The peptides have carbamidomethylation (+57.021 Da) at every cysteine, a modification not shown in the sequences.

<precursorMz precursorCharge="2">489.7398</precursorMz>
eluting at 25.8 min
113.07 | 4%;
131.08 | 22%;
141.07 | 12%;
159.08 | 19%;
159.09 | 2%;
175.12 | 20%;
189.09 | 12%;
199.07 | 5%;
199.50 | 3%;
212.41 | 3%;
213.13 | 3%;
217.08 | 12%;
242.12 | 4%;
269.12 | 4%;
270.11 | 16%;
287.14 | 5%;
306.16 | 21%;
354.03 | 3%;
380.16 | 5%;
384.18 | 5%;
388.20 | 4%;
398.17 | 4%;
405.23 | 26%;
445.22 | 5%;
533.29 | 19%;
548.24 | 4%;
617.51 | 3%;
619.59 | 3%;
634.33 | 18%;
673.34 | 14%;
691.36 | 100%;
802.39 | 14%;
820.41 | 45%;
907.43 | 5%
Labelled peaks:
* 131.08 = a2
* 141.07 = b2-H2O
* 159.08 = b2
* 175.12 = y1
* 189.09 = int(SE-CO)
* 199.07 = int(SE-H2O)
* 217.08 = int(SE)
* 269.12 = int(GTQ-H2O)
* 270.11 = b3-H2O
* 287.14 = int(GTQ)
* 306.16 = y2
* 388.20 = y3-NH3
* 405.23 = y3
* 445.22 = y8-H2O++
* 533.29 = y4
* 634.33 = y5
* 673.34 = y6-H2O
* 691.36 = y6
* 802.39 = y7-H2O
* 820.41 = y7
* 907.43 = y8
Putative IDs: {"ASEGTQVMR": 0.99}
Monoisotopic mass: 977.4600 Da | Error: +5.1 ppm | Backbone bonds with an ion: 8 of 8 | Protein match: PDCD10 and GCKIII kinases-associated protein 1 (PGCKA1, Q8IY42) | Species: Homo sapiens | Precursor neutral mass: 977.465 Da

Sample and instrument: Organism(s): Homo sapiens. Fragmentation used: HCD.